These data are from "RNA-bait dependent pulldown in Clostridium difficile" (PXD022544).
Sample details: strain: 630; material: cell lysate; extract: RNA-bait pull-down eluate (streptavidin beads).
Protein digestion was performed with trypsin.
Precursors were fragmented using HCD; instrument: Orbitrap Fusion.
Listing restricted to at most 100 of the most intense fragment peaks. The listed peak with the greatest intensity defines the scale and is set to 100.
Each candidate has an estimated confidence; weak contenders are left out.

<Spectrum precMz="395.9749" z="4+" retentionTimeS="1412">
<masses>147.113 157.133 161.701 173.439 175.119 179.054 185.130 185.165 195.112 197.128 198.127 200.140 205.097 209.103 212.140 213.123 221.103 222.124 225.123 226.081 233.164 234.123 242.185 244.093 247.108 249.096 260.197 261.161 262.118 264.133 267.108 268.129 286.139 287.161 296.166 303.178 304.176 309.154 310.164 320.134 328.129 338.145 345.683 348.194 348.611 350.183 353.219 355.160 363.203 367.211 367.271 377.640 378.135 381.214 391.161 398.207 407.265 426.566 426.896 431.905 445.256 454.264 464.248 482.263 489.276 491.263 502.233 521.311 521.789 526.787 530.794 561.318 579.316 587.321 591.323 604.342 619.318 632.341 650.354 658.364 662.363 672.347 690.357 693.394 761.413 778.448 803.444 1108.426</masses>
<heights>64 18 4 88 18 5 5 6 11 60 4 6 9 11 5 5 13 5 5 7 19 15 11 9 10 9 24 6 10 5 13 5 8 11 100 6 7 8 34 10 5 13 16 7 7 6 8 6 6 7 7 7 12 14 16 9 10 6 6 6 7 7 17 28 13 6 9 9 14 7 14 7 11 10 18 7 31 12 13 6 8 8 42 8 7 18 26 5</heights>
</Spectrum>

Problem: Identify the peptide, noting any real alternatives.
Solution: (pyro)-QIKEHALKENFIK (99%)

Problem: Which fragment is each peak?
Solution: 147.113 -> y1+ | 157.133 -> int(AL-CO) | 185.130 -> int(AL) | 197.128 -> a2+ | 209.103 -> int(HA) | 225.123 -> b2+ | 226.081 -> int(EN-H2O) | 234.123 -> int(NF-CO) | 242.185 -> y2-H2O+ | 244.093 -> int(EN) | 249.096 -> int(EH-H2O) | 260.197 -> y2+ | 261.161 -> y4++ | 262.118 -> int(NF) | 267.108 -> int(EH) | 310.164 -> b5++ | 320.134 -> int(EHA-H2O) | 338.145 -> int(EHA) | 345.683 -> b6++ | 353.219 -> b3+ | 367.211 -> y9+++ | 381.214 -> y6-NH3++ | 391.161 -> int(ENF) | 407.265 -> y3+ | 454.264 -> a4+ | 464.248 -> b4-H2O+ | 482.263 -> b4+ | 521.311 -> y4+ | 521.789 -> b9-H2O++ | 530.794 -> b9++ | 591.323 -> a5+ | 619.318 -> b5+ | 632.341 -> y5-H2O+ | 650.354 -> y5+ | 662.363 -> a6+ | 672.347 -> b6-H2O+ | 690.357 -> b6+ | 761.413 -> y6-NH3+ | 778.448 -> y6+ | 803.444 -> b7+

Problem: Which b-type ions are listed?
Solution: b2, b3, b4, b5, b6, b7 and b9.

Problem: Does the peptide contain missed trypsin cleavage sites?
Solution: It contains 2, located after K3 and K8.

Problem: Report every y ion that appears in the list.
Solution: y1, y2, y3, y4, y5, y6 and y9.

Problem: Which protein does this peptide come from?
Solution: Lon protease (lon, Q180E4), residues 517 to 529.